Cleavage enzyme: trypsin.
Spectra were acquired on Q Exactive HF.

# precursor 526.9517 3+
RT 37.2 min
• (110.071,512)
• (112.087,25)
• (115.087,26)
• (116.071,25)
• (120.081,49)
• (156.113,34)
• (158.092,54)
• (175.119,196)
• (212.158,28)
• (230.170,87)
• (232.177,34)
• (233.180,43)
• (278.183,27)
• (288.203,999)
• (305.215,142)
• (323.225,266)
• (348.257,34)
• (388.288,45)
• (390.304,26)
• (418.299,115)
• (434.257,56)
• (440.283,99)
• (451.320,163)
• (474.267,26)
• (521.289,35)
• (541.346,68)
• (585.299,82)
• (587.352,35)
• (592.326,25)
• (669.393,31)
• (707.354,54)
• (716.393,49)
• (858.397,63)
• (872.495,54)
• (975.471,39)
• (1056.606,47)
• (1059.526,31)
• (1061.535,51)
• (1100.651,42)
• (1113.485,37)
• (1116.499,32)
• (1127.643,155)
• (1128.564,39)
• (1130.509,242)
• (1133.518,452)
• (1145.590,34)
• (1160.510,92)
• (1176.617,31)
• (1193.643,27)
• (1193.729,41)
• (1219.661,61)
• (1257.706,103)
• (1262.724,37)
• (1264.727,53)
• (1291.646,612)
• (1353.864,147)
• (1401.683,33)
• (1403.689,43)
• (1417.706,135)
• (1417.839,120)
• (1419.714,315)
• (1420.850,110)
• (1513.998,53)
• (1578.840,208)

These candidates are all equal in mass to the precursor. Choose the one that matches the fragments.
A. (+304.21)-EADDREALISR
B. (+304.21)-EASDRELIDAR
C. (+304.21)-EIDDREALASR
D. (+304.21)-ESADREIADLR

D fits best. A count of matched b and y ions gives 3 for A, 9 for B, 3 for C and 13 for D.

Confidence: 99%
Peak labels: 175.119: y1, 288.203: y2, 474.267: y4, 587.352: y5, 716.393: y6, 872.495: y7, 1145.590: y10, 434.257: b1, 521.289: b2, 592.326: b3, 707.354: b4, 1176.617: b8, 1291.646: b9, 158.092: y1-NH3, 1128.564: y10-NH3, 975.471: b6-NH3, 1578.840: parent, 112.087: R-NH3 immonium, 305.215: cleaved tag